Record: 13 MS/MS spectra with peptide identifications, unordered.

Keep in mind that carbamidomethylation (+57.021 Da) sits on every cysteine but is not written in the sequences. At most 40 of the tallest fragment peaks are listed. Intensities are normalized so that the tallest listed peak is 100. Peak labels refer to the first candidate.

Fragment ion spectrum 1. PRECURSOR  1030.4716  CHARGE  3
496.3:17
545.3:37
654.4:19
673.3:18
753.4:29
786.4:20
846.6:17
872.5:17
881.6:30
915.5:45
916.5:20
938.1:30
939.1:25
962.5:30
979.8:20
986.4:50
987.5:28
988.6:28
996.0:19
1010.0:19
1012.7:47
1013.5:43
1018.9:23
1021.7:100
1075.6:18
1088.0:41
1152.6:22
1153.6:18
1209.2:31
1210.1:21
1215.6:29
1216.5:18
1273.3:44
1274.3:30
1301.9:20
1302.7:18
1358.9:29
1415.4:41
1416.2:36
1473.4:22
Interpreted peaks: {"545.3": "y5", "673.3": "y6", "786.4": "y7", "915.5": "y8", "986.4": "y9", "1215.6": "y11", "881.6": "b15 2+", "938.1": "b16 2+", "1088.0": "b19 2+", "1152.6": "b20 2+", "1209.2": "b21 2+", "1273.3": "b22 2+", "1301.9": "b23 2+", "1358.9": "b24 2+", "1415.4": "b25 2+", "872.5": "b15-H2O 2+", "916.5": "y8 M+1", "987.5": "y9 M+1", "1216.5": "y11 M+1"}
Likeliest peptide: SM[Oxidation]DPENAEHDVYDELLTQAEIQGNINK - 0.90
Mods: oxidation on M2
Matched intensity: 49%

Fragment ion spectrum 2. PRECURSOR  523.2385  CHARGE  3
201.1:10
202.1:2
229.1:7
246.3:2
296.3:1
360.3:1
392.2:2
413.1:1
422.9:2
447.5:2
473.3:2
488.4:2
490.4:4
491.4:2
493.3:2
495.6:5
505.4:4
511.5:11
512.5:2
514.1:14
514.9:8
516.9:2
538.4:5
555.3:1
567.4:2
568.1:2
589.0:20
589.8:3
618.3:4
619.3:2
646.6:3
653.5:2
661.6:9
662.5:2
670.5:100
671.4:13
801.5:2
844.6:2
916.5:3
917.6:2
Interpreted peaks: {"246.3": "y2", "490.4": "y4", "538.4": "y9 2+", "589.0": "y10 2+", "670.5": "y11 2+", "392.2": "b3", "493.3": "b4", "201.1": "a2", "661.6": "y11-H2O 2+ or b11 2+", "491.4": "y4 M+1"}
Likeliest peptide: DLYTFHATEEDAR - 0.99
Mods: none
Matched intensity: 59%

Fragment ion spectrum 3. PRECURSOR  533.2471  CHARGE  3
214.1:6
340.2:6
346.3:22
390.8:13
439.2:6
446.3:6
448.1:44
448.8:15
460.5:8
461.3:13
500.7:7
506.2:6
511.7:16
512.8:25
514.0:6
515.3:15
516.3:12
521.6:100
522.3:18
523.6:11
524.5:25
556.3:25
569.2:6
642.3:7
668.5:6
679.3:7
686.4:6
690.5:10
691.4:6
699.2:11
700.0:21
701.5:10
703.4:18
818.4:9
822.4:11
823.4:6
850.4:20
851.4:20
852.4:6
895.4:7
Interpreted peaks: {"346.3": "y3", "461.3": "y4", "679.3": "y6", "340.2": "y6 2+", "390.8": "y7 2+", "895.4": "y8", "448.1": "y8 2+", "521.6": "y9 2+", "699.2": "y12 2+", "556.3": "b5", "703.4": "b6", "818.4": "b7", "214.1": "y2-H2O", "515.3": "y5-NH3", "439.2": "y8-H2O 2+", "512.8": "y9-H2O 2+", "690.5": "y12-H2O 2+", "686.4": "b6-NH3"}
Likeliest peptide: VTQNLFDTM[Oxidation]ADNGR - 0.99
Mods: oxidation on M9
Matched intensity: 58%

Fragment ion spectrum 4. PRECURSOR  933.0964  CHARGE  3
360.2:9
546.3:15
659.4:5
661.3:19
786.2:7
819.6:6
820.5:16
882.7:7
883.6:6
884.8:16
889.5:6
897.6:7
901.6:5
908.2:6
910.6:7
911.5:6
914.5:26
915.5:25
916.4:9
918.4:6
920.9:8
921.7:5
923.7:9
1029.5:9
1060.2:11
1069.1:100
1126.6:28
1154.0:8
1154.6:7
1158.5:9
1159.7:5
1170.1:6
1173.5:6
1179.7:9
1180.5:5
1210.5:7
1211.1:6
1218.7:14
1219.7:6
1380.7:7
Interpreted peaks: {"360.2": "y3", "546.3": "y5", "659.4": "y6", "820.5": "y15 2+", "884.8": "y16 2+", "1069.1": "y20 2+", "1154.0": "y22 2+", "1218.7": "y23 2+", "661.3": "b6", "1029.5": "b10", "1158.5": "b11", "920.9": "b17 2+", "1126.6": "b21 2+", "1170.1": "b22 2+", "1060.2": "y20-H2O 2+"}
Likeliest peptide: DFVEGLPSALEYDCGEGGQNLSVGQR - 0.90
Mods: only the fixed ones
Matched intensity: 58%

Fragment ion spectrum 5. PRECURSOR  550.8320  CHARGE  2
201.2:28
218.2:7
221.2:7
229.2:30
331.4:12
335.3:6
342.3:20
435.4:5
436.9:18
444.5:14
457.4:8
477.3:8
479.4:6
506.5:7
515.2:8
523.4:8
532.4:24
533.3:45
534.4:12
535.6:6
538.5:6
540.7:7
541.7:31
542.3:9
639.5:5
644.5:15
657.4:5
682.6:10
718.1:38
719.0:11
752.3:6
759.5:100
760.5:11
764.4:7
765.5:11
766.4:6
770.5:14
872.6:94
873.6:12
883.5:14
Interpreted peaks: {"218.2": "y2", "331.4": "y3", "444.5": "y4", "644.5": "y6", "759.5": "y7", "872.6": "y8", "436.9": "y8 2+", "229.2": "b2", "342.3": "b3", "457.4": "b4", "657.4": "b6", "770.5": "b7", "883.5": "b8", "639.5": "b6-H2O", "752.3": "b7-H2O", "201.2": "a2 or y2-NH3", "541.7": "precursor-H2O 2+", "760.5": "y7 M+1", "873.6": "y8 M+1"}
Likeliest peptide: DLIDSLLIAK - 0.99
Mods: none
Matched intensity: 65%

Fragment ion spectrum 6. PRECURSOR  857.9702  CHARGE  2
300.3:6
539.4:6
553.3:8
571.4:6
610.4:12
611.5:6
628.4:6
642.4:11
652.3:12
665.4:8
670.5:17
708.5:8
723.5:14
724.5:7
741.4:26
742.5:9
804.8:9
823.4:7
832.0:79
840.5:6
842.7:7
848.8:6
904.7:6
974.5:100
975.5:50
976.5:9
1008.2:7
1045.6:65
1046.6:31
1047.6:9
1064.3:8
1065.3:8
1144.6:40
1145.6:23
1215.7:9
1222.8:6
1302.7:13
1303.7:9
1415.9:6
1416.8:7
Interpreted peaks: {"665.4": "y5", "974.5": "y8", "1045.6": "y9", "1144.6": "y10", "1215.7": "y11", "1302.7": "y12", "708.5": "y13 2+", "300.3": "b2", "571.4": "b5", "670.5": "b6", "741.4": "b7", "553.3": "b5-H2O", "652.3": "b6-H2O", "723.5": "b7-H2O", "642.4": "a6", "724.5": "b7-H2O M+1", "742.5": "b7 M+1", "975.5": "y8 M+1", "1046.6": "y9 M+1", "1145.6": "y10 M+1", "1303.7": "y12 M+1"}
Likeliest peptide: WILSAVAPIVDFMPR - 0.99
Mods: none
Matched intensity: 69%

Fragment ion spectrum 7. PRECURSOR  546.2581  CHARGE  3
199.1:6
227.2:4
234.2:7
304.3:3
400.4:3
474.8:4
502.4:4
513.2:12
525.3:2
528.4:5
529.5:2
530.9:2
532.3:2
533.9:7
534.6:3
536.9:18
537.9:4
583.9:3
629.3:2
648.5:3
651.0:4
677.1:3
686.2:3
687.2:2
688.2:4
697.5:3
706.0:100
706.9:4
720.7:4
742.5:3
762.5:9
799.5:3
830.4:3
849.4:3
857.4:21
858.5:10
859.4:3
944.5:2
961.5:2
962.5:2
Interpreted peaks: {"502.4": "y9 2+", "583.9": "y10 2+", "648.5": "y11 2+", "706.0": "y12 2+", "762.5": "y13 2+", "227.2": "b2"}
Likeliest peptide: LIDEYSTDDTSHIK - 0.90
Mods: none
Matched intensity: 44%

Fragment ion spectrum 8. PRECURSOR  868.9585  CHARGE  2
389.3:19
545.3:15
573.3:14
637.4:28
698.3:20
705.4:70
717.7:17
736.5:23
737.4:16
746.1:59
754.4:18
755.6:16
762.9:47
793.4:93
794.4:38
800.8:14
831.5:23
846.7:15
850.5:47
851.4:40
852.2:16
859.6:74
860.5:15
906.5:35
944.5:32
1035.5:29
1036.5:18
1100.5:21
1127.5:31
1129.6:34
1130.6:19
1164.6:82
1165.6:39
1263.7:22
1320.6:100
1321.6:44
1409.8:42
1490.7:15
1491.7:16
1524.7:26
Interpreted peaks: {"637.4": "y5", "736.5": "y6", "793.4": "y7", "906.5": "y8", "1035.5": "y9", "1164.6": "y10", "1263.7": "y11", "1320.6": "y12", "717.7": "y13 2+", "1490.7": "y14", "746.1": "y14 2+", "573.3": "b6", "831.5": "b8", "944.5": "b9", "1100.5": "b11", "1491.7": "b14", "389.3": "a4", "545.3": "a6", "859.6": "precursor-H2O 2+", "794.4": "y7 M+1", "1036.5": "y9 M+1", "1165.6": "y10 M+1", "1321.6": "y12 M+1"}
Likeliest peptide: FVGIGVEELGVEDFVK - 0.99
Mods: none
Matched intensity: 64%

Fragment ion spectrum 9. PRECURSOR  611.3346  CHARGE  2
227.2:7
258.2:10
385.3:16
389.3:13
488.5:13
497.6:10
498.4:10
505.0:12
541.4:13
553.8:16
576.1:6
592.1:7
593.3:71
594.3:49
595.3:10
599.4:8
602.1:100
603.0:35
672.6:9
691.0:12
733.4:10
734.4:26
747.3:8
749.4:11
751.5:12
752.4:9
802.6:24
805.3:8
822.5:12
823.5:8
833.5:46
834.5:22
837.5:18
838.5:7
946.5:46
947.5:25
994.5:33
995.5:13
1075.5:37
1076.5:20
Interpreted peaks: {"389.3": "y3", "488.5": "y4", "837.5": "y6", "385.3": "b3", "734.4": "b5", "833.5": "b6", "946.5": "b7", "1075.5": "b8", "258.2": "y2-H2O", "805.3": "a6", "602.1": "precursor-H2O 2+", "834.5": "b6 M+1", "838.5": "y6 M+1", "947.5": "b7 M+1", "1076.5": "b8 M+1"}
Likeliest peptide: RLDYWVLEK - 0.98
Mods: none
Matched intensity: 50%

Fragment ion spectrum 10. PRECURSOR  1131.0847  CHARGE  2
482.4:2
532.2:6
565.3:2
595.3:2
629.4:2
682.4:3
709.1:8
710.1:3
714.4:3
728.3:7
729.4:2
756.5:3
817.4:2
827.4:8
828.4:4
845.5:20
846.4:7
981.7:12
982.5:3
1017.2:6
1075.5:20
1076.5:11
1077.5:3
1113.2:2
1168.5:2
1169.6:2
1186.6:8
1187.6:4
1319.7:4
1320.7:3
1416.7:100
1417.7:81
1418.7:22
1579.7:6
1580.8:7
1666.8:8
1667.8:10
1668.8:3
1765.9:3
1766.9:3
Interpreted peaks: {"565.3": "y4", "1075.5": "y9", "1319.7": "y11", "1416.7": "y12", "709.1": "y12 2+", "1579.7": "y13", "1666.8": "y14", "1765.9": "y15", "981.7": "y17 2+", "1017.2": "y18 2+", "595.3": "b6", "682.4": "b7", "845.5": "b8", "1186.6": "b11", "827.4": "b8-H2O", "1168.5": "b11-H2O", "817.4": "a8", "846.4": "b8 M+1", "1076.5": "y9 M+1", "1169.6": "b11-H2O M+1", "1187.6": "b11 M+1", "1320.7": "y11 M+1", "1417.7": "y12 M+1", "1580.8": "y13 M+1", "1766.9": "y15 M+1"}
Likeliest peptide: LDAPVVSYPPFPGNEINYLR - 0.90
Mods: none
Matched intensity: 82%

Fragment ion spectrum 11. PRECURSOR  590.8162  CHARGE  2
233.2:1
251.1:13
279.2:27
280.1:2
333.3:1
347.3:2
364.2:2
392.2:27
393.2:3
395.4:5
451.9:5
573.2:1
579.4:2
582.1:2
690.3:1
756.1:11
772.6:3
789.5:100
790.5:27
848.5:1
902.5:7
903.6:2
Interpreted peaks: {"333.3": "y3", "789.5": "y7", "395.4": "y7 2+", "902.5": "y8", "451.9": "y8 2+", "279.2": "b2", "392.2": "b3", "848.5": "b7", "772.6": "y7-NH3", "251.1": "a2", "364.2": "a3", "393.2": "b3 M+1", "790.5": "y7 M+1", "903.6": "y8 M+1"}
Likeliest peptide: DYIPLFVGEK - 0.90
Mods: none
Matched intensity: 91%

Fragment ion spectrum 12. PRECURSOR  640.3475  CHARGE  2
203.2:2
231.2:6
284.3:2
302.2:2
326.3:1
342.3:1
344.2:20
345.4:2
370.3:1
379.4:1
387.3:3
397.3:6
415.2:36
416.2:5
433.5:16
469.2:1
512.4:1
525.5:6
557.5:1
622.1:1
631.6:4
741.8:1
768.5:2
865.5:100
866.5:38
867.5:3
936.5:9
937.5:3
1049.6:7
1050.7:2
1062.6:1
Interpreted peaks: {"865.5": "y8", "433.5": "y8 2+", "936.5": "y9", "1049.6": "y10", "525.5": "y10 2+", "231.2": "b2", "344.2": "b3", "415.2": "b4", "1062.6": "b10", "397.3": "b4-H2O", "203.2": "a2", "387.3": "a4", "631.6": "precursor-H2O 2+", "416.2": "b4 M+1", "866.5": "y8 M+1", "937.5": "y9 M+1", "1050.7": "y10 M+1"}
Likeliest peptide: TELAPPNPIEAK - 0.99
Mods: none
Matched intensity: 93%

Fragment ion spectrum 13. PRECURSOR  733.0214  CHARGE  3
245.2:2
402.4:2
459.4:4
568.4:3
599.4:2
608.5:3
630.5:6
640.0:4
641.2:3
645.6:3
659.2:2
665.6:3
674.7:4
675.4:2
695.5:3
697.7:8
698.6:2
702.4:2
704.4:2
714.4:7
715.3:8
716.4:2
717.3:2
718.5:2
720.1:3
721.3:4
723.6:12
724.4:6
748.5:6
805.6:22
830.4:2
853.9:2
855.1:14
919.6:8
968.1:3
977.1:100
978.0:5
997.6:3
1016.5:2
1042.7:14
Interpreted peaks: {"748.5": "y13 2+", "805.6": "y14 2+", "855.1": "y15 2+", "919.6": "y16 2+", "977.1": "y17 2+", "1042.7": "y18 2+", "245.2": "b2", "702.4": "b6"}
Likeliest peptide: IMDEVNFDDMQAELISAKK - 0.90
Mods: none
Matched intensity: 59%

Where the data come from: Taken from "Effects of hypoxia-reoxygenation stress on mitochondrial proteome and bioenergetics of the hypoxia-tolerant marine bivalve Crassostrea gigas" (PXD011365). Species of origin: Magallana gigas. The sample: material: gill mitochondria; extract: phosphoprotein-enriched mitochondrial proteins. Digestion was done with trypsin. Fragment m/z values are accurate only to about 0.5.